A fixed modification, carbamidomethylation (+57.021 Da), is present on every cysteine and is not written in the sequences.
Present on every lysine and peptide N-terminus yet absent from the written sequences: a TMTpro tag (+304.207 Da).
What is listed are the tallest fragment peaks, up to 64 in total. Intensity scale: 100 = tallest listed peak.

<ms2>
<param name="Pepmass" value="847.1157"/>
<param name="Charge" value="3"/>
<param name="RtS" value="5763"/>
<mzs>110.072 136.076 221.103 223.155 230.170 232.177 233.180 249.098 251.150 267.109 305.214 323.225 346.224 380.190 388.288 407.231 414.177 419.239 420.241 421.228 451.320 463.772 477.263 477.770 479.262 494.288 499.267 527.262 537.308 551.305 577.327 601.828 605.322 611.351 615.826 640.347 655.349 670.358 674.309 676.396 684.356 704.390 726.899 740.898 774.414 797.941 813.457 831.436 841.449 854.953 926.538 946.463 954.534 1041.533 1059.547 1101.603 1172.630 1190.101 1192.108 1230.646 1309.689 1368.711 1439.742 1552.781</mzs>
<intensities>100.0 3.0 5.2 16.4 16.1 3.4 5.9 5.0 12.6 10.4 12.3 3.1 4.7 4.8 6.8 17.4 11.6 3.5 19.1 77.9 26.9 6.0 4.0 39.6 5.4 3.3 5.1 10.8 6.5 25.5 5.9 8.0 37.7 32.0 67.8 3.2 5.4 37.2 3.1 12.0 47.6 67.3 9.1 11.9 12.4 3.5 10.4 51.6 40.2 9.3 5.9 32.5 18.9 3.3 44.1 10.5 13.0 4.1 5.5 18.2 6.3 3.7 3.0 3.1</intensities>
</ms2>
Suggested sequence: DGQVHLFEHILN[Deamidated]GYCK
Est. probability: 0.99
Mods: deamidation on N12
Elemental formula: C102[13C]14H177N25[15N]4O32S
Precursor error: +2.6 ppm
Explained intensity: 84%
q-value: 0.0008
From protein: WD repeat-containing protein 43 (WDR43, Q15061)
Location: 293-308
Protein's organism: Homo sapiens
Precursor neutral mass: 2538.325 Da
Peak labels: 110.072 -> imm(H), 421.228 -> b5++, 615.826 -> b8++, 704.390 -> b4, 831.436 -> y4, 684.356 -> b9++, 1059.547 -> y6, 841.449 -> b5, 477.770 -> b6++, 605.322 -> b3, 946.463 -> y5, 611.351 -> y2, 451.320 -> y1, 551.305 -> b7++, 420.241 -> b1, 954.534 -> b6, 1230.646 -> b8, 223.155 -> internal HL-CO, 1172.630 -> y7, 251.150 -> internal HL, 774.414 -> y3, 305.214 -> tag ion, 676.396 -> a4, 740.898 -> b10++, 414.177 -> internal FEH, 527.262 -> internal HLFE, 1101.603 -> b7, 813.457 -> a5, 267.109 -> internal EH, 854.953 -> b12++, 1309.689 -> y8, 577.327 -> a3, 926.538 -> a6, 479.262 -> internal HILN[Deamidated], 655.349 -> y8++, 249.098 -> internal EH-H2O, 380.190 -> internal EHI, 477.263 -> b2, 136.076 -> imm(Y)

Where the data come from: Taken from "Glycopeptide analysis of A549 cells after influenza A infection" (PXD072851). Host proteins cross-linked to influenza A haemagglutinin were knocked down by siRNA in A549 cells, and the effect on the host proteome and on haemagglutinin glycosylation after infection was measured. Full proteome and glycopeptide-enriched samples were TMT-labelled, pooled and pre-fractionated before LC-MS/MS; these runs are full-proteome fractions of one TMT set. Experimental condition: organism: Homo sapiens; influenza A virus; strain: A549; material: cells; fraction: F14. The proteins underwent trypsin digestion. Fragmentation = HCD.